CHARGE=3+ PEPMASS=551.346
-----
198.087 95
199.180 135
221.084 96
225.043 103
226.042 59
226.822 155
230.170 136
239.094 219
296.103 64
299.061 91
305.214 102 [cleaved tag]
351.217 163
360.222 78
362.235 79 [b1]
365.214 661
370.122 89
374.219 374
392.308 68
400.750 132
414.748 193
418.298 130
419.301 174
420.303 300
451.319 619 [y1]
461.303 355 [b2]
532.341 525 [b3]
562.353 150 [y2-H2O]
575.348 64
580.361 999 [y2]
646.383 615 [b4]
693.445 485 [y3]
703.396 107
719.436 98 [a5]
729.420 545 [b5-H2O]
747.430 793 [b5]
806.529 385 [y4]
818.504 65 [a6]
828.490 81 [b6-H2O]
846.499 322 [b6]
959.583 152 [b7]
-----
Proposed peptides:
* (tmtpro)-GVANTVLIEK(tmtpro), probability 99%
Elemental formula: C62[13C]14H132N14[15N]4O21 | Calculated mass: 1651.0166 Da | Intensity explained: 63% | Neutral mass: 1651.016 Da

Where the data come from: Peptides were produced with trypsin as the protease. Note that the instrument was Orbitrap Fusion Lumos.